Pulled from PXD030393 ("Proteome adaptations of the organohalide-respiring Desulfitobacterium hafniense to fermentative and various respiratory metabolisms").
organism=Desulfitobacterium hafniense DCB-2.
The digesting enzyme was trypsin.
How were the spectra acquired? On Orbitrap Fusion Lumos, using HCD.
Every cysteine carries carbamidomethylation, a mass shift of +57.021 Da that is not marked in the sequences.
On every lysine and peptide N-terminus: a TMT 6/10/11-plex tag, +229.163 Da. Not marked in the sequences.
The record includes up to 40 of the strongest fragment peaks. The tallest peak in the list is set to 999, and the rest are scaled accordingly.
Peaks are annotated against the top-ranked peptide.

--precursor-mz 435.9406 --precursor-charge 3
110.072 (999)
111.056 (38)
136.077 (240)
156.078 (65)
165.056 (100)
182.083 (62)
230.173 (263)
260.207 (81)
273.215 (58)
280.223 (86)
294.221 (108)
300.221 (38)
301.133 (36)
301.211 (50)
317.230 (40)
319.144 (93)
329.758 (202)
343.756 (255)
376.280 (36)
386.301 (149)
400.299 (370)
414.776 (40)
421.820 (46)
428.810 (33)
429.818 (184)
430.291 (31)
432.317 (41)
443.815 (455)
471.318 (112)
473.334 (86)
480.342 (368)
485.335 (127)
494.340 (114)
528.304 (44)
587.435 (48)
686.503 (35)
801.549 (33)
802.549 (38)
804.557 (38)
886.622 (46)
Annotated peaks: {"110.072": "imm H", "443.815": "b4²⁺", "400.299": "b3²⁺", "230.173": "intact tag", "343.756": "b2²⁺", "136.077": "imm Y", "485.335": "b5-H2O²⁺", "494.340": "b5²⁺", "294.221": "b1²⁺", "319.144": "y2", "182.083": "y1", "587.435": "b1", "886.622": "b4", "301.133": "y2-H2O", "686.503": "b2"}
Top candidate: KVLSTHY (98%)
Formula: C55[13C]8H102N12[15N]2O15; Calculated mass: 1304.7858 Da; Explained intensity: 61%; Protein's organism: Desulfitobacterium hafniense; Measured neutral mass: 1304.800 Da; Peptide ends: one end was not made by the enzyme; Residues the ladder does not order: none